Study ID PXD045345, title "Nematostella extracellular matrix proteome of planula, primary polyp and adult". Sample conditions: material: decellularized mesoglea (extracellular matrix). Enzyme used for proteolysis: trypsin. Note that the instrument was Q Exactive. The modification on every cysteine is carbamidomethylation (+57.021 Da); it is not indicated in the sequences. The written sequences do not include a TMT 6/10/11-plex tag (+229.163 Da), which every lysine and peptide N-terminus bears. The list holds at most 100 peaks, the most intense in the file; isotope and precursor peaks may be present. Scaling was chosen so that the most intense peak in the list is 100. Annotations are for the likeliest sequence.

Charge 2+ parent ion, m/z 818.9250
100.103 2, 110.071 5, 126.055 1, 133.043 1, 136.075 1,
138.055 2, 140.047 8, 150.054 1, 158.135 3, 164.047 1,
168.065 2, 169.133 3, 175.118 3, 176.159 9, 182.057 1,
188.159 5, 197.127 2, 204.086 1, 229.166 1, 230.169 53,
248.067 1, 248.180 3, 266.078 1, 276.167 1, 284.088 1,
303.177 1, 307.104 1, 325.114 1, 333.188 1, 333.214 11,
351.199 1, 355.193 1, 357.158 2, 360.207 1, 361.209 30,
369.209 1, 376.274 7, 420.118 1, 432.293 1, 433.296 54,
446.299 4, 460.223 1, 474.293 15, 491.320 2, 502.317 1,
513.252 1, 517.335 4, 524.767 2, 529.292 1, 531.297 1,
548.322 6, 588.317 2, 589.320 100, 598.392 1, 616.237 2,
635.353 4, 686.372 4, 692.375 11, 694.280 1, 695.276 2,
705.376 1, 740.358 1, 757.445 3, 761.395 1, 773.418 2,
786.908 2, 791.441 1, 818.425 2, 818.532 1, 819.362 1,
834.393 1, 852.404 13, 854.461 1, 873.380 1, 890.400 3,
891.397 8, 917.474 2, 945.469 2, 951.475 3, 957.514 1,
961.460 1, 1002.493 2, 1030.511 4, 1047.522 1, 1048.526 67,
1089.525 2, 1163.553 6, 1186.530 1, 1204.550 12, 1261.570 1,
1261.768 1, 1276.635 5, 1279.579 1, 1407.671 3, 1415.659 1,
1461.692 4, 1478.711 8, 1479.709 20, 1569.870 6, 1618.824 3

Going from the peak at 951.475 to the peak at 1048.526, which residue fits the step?
Delta = 97.051; match: proline (P) (residue mass 97.053).

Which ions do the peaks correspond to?
- immonium C(cam), 133.043
- int PV-CO, 169.133
- int PV, 197.127
- intact tag, 230.169
- a1, 333.214
- int PVC, 357.158
- b1, 361.209
- y1, 376.274
- int CGSD, 420.118
- y2, 433.296
- a2, 446.299
- b2, 474.293
- y8++, 524.767
- y3-NH3, 531.297
- y3, 548.322
- b3, 589.320
- int PVCGSD, 616.237
- y4, 635.353
- b4, 686.372
- y5, 692.375
- y6-H2O, 834.393
- y6, 852.404
- a6, 917.474
- b6, 945.469
- y7, 951.475
- b7, 1002.493
- y8-H2O, 1030.511
- y8, 1048.526
- b8, 1089.525
- y9, 1163.553
- b9-H2O, 1186.530
- b9, 1204.550
- b10, 1261.570
- y10, 1276.635

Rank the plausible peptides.
MLDPVCGSDGK
ID confidence: 99%

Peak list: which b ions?
b1, b2, b3, b4, b6, b7, b8, b9 and b10.

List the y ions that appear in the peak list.
y1, y2, y3, y4, y5, y6, y7, y8, y9 and y10.